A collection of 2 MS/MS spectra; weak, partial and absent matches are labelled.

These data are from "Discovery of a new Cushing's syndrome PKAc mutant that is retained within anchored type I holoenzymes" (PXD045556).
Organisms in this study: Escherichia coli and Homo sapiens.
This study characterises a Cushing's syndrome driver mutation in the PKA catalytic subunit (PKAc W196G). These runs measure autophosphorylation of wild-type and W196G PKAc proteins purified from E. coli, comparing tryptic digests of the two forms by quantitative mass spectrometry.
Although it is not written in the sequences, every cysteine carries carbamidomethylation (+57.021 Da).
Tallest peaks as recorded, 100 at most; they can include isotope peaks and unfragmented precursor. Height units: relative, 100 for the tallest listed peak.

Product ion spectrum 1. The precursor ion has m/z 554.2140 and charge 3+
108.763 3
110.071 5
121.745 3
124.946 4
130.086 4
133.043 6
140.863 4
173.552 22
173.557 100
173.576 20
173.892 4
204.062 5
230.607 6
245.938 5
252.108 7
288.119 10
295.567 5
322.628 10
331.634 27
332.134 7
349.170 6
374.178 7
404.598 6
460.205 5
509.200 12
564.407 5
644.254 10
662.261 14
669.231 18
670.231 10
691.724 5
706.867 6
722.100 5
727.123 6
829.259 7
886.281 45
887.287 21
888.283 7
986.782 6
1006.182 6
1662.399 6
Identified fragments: 110.071 = immonium H; 130.086 = y1-NH3+; 133.043 = immonium C(cam); 230.607 = b4++; 252.108 = b2+; 288.119 = b5++; 322.628 = b6-H2O++; 331.634 = b6++; 332.134 = b6++ iso1; 349.170 = y3+; 460.205 = b4+; 509.200 = y4+; 644.254 = b6-H2O+; 662.261 = b6+; 669.231 = y5+; 670.231 = y5+ iso1; 829.259 = y6+; 886.281 = y7+; 887.287 = y7+ iso1; 888.283 = y7+ iso2
What it could be: {"NHAHDSIGCCCSDK": 0.99}

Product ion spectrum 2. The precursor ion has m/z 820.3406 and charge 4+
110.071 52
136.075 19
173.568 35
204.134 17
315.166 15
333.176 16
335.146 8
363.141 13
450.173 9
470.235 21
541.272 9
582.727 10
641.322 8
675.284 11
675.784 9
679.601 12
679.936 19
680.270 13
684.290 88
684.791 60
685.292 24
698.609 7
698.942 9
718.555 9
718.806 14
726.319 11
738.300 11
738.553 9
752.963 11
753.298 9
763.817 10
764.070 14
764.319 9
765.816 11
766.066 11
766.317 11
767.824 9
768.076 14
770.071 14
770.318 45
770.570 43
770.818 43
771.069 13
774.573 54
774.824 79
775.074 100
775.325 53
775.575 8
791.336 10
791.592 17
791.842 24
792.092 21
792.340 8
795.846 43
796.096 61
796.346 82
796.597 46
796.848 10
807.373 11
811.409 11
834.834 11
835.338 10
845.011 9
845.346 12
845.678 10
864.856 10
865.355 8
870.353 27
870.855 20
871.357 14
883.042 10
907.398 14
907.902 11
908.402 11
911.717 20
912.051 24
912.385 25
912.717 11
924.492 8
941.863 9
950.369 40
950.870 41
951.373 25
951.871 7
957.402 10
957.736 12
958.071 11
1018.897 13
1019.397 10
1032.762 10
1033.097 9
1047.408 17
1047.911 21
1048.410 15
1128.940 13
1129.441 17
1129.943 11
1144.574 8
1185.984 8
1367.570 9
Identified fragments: 110.071 = immonium H; 136.075 = immonium Y; 204.134 = y2+; 315.166 = y3-H2O+; 333.176 = y3+; 470.235 = y4+; 541.272 = y5+; 641.322 = b11-H3PO4++; 675.284 = y11-H2O++; 675.784 = y11-H2O++ iso1; 679.601 = y17+++; 679.936 = y17+++ iso1; 680.270 = y17+++ iso2; 684.290 = y11++; 684.791 = y11++ iso1; 685.292 = y11++ iso2; 698.609 = y18+++; 698.942 = y18+++ iso1; 752.963 = y19+++; 753.298 = y19+++ iso1; 770.318 = b12++; 770.818 = b12++ iso1; 795.846 = p-H3PO4++++; 796.096 = p-H3PO4++++ iso1; 796.346 = p-H3PO4++++ iso2; 796.597 = p-H3PO4++++ iso3; 807.373 = y7+; 811.409 = b7-H3PO4+; 834.834 = y14++; 835.338 = y14++ iso1; 845.011 = y21+++; 845.346 = y21+++ iso1; 845.678 = y21+++ iso2; 907.398 = b16-H3PO4++; 907.902 = b16-H3PO4++ iso1; 908.402 = b16-H3PO4++ iso2; 911.717 = y23+++; 912.051 = y23+++ iso1; 912.385 = y23+++ iso2; 912.717 = y23+++ iso3; 924.492 = b8-H3PO4+; 941.863 = y16-NH3++; 950.369 = y16++; 950.870 = y16++ iso1; 951.373 = y16++ iso2; 951.871 = y16++ iso3; 957.402 = y24+++; 957.736 = y24+++ iso1; 958.071 = y24+++ iso2; 1018.897 = y17++; 1019.397 = y17++ iso1; 1047.408 = y18++; 1047.911 = y18++ iso1; 1048.410 = y18++ iso2; 1128.940 = y19++; 1129.441 = y19++ iso1; 1129.943 = y19++ iso2; 1144.574 = b10-H3PO4+; 1367.570 = y11+
What it could be: {"LT[Phospho]NHSLYLYGHCAEGDCREDEHAHEGK": 0.70, "LTNHS[Phospho]LYLYGHCAEGDCREDEHAHEGK": 0.30}